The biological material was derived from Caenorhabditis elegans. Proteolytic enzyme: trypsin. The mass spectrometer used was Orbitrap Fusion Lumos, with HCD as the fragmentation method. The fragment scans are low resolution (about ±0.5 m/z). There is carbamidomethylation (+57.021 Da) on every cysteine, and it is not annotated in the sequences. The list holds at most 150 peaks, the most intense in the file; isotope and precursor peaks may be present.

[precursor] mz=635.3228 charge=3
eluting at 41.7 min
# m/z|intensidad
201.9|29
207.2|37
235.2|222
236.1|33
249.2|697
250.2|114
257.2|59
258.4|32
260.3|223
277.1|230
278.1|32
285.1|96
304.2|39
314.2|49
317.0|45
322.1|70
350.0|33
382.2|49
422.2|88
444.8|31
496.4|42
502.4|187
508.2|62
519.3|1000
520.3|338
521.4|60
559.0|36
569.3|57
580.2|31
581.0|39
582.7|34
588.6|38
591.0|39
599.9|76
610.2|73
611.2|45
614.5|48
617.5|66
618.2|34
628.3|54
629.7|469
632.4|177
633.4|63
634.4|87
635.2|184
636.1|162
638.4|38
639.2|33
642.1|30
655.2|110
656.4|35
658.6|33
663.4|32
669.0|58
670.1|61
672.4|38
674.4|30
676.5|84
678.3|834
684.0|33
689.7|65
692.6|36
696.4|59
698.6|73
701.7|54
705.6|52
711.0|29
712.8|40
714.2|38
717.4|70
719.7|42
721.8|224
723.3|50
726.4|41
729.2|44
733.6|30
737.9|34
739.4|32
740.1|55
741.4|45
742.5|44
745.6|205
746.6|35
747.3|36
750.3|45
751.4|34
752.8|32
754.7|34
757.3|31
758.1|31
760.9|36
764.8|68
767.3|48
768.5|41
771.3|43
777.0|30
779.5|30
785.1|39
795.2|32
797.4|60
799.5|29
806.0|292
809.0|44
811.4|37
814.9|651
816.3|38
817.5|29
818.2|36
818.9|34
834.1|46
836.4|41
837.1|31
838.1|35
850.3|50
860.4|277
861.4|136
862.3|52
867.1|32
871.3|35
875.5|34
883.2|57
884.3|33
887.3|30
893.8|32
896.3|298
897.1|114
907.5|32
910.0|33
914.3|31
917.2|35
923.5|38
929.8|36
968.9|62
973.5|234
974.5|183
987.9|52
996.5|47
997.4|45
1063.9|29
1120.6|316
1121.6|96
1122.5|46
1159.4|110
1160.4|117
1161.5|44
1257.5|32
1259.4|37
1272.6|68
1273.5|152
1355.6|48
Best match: IYWSPHFIDLLPSCR, probability 99%
Chemical formula: C90H130N22O22S
Matched intensity: 48%
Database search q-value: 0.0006
Source protein: Uncharacterized protein (B0379.1, Q9XU45)
Organism: Caenorhabditis elegans
Neutral mass: 1902.947 Da
Residues the ladder does not order: P5-H6, S13-R15
Labelled peaks: a2+ 249.2, y4++ 260.3, b2+ 277.1, y3+ 422.2, y4-NH3+ 502.4, y4+ 519.3, y4+ M+1 520.3, y5+ 632.4, y5+ M+1 633.4, y11++ 678.3, y12++ 721.8, y6+ 745.6, y6+ M+1 746.6, y13++ 814.9, y7+ 860.4, y7+ M+1 861.4, y14++ 896.3, y8+ 973.5, y8+ M+1 974.5, y9+ 1120.6, y9+ M+1 1121.6, b9+ 1159.4